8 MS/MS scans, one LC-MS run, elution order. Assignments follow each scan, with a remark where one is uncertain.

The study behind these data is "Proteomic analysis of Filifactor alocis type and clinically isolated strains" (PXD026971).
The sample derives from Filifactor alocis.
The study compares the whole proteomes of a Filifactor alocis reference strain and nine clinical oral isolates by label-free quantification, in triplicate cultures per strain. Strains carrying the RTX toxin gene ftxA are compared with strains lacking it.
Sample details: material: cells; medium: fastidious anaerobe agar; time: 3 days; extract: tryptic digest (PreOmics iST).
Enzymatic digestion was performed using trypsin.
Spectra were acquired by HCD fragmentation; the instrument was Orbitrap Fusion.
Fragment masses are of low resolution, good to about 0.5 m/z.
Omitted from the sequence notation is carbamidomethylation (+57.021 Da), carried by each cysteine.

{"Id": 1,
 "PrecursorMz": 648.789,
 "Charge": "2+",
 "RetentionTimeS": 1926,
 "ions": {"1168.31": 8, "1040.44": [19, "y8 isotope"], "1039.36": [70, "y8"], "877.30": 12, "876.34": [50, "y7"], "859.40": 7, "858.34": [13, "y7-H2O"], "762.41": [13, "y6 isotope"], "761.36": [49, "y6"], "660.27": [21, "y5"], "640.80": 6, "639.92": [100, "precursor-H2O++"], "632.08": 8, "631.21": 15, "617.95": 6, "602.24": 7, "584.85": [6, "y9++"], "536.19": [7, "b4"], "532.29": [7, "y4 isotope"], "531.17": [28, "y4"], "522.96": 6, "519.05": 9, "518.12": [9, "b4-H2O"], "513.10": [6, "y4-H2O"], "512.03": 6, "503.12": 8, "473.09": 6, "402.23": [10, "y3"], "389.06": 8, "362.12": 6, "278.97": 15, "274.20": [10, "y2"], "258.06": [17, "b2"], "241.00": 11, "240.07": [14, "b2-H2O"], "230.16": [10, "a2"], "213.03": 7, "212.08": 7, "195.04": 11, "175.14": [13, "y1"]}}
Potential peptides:
1. QEYDTEEQVR, probability 99%

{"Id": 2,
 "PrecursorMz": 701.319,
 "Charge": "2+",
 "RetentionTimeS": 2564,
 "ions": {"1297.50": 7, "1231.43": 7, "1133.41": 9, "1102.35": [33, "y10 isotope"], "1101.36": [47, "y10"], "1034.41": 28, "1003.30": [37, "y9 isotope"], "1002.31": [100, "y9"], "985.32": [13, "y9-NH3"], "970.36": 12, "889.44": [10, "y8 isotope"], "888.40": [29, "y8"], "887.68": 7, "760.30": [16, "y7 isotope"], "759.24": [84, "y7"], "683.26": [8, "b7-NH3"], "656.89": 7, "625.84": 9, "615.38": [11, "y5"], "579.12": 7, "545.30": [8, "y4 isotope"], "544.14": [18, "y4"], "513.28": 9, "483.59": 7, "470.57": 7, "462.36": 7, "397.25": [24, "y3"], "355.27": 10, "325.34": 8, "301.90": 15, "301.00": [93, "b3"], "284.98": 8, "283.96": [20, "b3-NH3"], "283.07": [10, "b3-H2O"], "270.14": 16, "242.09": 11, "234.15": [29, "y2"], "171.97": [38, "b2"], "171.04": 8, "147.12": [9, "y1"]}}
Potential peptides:
1. NGEVNEGSAFYSK, probability 99%

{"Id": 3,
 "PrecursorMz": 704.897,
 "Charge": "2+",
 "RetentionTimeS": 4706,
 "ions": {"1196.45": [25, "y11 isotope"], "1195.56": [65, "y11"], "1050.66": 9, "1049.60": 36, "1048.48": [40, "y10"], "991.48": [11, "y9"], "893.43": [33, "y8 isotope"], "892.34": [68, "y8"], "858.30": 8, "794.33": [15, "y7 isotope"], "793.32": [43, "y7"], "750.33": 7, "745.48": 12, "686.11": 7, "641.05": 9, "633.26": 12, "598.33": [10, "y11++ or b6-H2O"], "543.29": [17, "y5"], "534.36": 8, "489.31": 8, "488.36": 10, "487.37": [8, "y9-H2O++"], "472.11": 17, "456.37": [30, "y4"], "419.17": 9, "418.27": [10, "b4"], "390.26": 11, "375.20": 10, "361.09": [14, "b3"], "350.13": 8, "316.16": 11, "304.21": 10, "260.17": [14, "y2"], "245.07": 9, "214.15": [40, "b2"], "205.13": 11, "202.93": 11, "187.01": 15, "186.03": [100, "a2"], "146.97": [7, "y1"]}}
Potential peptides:
1. NVFGVVSYSPVIK, probability 99%

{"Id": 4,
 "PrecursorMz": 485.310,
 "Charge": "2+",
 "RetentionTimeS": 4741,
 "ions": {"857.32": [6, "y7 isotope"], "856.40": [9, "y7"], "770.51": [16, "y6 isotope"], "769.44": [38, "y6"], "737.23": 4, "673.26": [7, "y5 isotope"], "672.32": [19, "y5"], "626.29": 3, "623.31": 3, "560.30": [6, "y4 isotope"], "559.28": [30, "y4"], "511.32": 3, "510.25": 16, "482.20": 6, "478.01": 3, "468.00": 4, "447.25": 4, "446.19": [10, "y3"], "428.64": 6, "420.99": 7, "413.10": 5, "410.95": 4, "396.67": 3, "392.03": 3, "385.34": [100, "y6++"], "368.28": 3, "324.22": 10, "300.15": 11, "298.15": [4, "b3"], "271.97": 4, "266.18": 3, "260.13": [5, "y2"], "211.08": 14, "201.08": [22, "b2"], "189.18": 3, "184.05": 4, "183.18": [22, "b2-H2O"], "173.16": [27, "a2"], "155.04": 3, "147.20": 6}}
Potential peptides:
1. ISPILWIK, probability 99%

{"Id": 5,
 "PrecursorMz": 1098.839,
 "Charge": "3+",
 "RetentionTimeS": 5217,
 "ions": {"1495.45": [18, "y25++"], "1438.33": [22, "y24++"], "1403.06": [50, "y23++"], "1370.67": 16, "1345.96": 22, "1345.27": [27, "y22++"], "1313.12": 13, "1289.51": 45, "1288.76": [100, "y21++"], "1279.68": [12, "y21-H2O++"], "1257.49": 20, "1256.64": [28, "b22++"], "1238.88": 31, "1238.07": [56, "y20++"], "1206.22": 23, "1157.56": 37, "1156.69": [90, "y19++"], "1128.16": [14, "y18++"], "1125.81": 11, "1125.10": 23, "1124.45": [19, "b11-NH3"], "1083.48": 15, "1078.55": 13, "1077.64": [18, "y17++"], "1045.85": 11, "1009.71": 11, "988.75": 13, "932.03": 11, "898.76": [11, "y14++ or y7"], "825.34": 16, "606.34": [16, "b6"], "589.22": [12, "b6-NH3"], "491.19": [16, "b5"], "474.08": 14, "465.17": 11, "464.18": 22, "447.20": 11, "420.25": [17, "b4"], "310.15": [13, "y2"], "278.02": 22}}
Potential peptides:
1. AAYNADITYGTNNEFGFDYLRDNM(ox)VIYK, probability 99%

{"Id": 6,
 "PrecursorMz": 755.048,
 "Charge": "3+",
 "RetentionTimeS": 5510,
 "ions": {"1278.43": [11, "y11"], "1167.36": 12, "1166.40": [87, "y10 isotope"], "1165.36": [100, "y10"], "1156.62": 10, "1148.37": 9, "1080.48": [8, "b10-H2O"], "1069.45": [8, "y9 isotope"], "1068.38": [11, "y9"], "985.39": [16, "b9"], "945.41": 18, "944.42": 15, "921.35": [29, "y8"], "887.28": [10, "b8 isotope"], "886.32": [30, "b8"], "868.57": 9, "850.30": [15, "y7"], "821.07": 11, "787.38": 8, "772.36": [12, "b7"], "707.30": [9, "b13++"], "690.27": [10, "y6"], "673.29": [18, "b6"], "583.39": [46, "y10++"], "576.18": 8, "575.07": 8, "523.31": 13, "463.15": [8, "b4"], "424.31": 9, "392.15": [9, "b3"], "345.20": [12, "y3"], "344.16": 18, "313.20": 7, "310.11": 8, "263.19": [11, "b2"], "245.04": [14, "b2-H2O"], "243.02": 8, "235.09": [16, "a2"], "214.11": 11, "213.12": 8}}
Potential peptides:
1. VYEAPLVNVIPFACNACPTK, probability 99%

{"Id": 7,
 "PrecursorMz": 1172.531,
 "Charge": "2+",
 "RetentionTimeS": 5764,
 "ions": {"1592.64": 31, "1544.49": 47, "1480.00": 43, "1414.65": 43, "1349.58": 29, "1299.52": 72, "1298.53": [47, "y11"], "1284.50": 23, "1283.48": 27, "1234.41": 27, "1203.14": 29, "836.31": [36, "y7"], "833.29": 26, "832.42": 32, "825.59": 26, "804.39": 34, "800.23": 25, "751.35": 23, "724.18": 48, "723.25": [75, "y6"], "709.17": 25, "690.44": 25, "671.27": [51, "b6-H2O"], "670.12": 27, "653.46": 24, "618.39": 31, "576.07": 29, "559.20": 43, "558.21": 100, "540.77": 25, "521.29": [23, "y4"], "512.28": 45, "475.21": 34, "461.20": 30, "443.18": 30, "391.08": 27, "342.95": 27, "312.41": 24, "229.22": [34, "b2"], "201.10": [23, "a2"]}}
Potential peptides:
1. IDIDMTIEDPM(ox)M(ox)ALSDQFAR, probability 85%

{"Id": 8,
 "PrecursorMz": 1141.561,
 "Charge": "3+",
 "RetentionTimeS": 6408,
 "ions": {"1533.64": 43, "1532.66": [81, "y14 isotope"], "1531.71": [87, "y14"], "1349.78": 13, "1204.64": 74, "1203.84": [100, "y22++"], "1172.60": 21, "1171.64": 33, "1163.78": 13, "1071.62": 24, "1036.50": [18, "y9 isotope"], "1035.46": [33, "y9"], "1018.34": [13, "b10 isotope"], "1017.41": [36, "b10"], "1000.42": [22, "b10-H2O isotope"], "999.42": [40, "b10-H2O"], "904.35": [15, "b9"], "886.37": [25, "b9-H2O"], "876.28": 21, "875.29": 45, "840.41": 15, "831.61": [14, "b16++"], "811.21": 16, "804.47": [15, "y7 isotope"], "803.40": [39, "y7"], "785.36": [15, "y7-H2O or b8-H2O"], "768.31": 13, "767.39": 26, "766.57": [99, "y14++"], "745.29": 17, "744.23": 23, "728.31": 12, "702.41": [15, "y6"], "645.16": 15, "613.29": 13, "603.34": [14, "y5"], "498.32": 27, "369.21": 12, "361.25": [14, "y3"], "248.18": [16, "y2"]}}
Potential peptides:
1. TTDVTGDITLPDGVEM(ox)VMPGDNITMTVELITK, probability 45%
2. TTDVTGDITLPDGVEMVM(ox)PGDNITMTVELITK, probability 40%
The peaks do not settle the modification site.